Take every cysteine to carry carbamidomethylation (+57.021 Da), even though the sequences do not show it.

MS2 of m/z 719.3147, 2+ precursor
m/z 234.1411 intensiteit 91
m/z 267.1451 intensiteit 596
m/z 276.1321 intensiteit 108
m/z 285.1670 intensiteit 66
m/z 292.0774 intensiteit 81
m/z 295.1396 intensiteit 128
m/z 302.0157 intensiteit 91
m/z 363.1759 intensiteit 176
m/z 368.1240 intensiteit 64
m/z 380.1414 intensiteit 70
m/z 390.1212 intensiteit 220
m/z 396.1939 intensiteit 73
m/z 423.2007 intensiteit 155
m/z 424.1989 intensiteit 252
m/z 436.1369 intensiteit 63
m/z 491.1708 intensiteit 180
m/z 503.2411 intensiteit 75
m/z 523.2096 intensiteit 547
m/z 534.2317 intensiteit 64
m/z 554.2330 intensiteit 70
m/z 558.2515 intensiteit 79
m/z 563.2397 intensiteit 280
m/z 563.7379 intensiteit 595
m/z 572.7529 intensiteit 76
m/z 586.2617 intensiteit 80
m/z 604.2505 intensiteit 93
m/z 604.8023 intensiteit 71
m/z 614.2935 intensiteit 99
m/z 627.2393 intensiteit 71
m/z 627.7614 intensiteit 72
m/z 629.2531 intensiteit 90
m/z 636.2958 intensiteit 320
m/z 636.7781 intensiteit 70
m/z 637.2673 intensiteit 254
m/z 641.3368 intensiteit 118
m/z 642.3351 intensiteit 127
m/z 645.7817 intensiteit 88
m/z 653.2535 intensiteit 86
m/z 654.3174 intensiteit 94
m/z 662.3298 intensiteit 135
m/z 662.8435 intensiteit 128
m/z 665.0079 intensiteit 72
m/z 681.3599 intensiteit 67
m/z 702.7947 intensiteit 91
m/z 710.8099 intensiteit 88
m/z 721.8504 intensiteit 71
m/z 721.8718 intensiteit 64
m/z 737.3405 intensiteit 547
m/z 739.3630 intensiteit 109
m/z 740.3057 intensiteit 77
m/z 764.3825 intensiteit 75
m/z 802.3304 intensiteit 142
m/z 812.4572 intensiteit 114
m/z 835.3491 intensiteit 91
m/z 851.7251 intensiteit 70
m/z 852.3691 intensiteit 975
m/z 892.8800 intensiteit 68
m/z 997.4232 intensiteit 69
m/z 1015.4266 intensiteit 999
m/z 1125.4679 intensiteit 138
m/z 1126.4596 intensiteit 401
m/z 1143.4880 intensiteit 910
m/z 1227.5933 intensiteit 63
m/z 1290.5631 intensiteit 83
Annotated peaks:
y2	234.1411
y4	523.2096
y5	636.2958
y6	737.3405
y7	852.3691
y8	1015.4266
y9	1143.4880
y10	1290.5631
y10++	645.7817
b2	295.1396
b3	423.2007
b4	586.2617
b6	802.3304
y7-NH3	835.3491
y8-H2O	997.4232
y9-H2O	1125.4679
y9-NH3	1126.4596
y9-H2O++	563.2397
y9-NH3++	563.7379
y10-H2O++	636.7781
y10-NH3++	637.2673
a2	267.1451
precursor-NH3++	710.8099
int(FQ)	276.1321
int(YDT)	380.1414
Match: FFQYDTLCESK
Probability: 99%
Mods: only the fixed ones
Elemental formula: C65H92N14O21S
Monoisotopic mass: 1436.6282 Da
Explained intensity: 68%
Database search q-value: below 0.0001
Stretches of unproven order: C8-E9, S10-K11

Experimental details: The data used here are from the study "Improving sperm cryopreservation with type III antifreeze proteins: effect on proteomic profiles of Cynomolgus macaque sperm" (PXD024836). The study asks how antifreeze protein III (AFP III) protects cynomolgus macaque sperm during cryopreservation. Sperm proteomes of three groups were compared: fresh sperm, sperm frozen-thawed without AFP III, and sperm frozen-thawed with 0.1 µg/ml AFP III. Experimental condition: organism: Macaca fascicularis; material: sperm. Digestion protease: trypsin. Note that the instrument was timsTOF Pro.